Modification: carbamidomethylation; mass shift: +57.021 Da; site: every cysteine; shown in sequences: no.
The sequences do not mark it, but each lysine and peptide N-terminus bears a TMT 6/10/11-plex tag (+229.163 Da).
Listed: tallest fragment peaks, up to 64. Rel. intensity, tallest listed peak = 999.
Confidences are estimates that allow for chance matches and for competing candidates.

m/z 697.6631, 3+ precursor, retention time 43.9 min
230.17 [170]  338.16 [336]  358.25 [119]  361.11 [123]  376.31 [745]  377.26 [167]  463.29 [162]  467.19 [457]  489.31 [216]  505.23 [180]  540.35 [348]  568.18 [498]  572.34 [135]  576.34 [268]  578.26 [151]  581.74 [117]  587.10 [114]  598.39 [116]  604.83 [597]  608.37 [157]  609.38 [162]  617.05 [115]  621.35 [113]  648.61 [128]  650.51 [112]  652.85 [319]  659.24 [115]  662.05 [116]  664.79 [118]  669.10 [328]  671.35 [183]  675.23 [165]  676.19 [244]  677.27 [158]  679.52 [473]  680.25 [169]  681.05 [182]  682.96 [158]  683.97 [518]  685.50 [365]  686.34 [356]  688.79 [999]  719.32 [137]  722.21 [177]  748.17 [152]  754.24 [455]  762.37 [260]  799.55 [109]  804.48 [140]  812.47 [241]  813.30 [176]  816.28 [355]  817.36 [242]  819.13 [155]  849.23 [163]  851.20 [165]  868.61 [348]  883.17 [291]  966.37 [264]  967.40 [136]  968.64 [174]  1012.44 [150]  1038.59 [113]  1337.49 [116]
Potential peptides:
- DYTIEDLEEWTEYR	99%
PTMs: only the fixed ones
Theoretical neutral mass: 2089.9683 Da
Protein's organism: Homo sapiens
Neutral mass: 2089.967 Da
Order taken from the database: D1-I4, E5-D6, Y13-R14
Labelled peaks:
338.16 → y2
467.19 → y3
568.18 → y4
754.24 → y5
883.17 → y6
1012.44 → y7
685.50 → y10++
722.21 → b4
966.37 → b6
540.35 → b7++
604.83 → b8++
1337.49 → b9
669.10 → b9++
762.37 → b10++
676.19 → y10-H2O++
868.61 → b12-H2O++
967.40 → b6 13C

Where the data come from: Sample: Homo sapiens. Recorded for this sample: material: cells (streptavidin-enriched proximity-labeled proteins); genotype: doxycycline-inducible AT1R-APEX overexpression; extract: biotin-streptavidin enrichment; method: TMT multiplexed labeling, Orbitrap. Digested with trypsin. Ion dissociation was performed by CID. The fragment scans are low resolution (about ±0.5 m/z).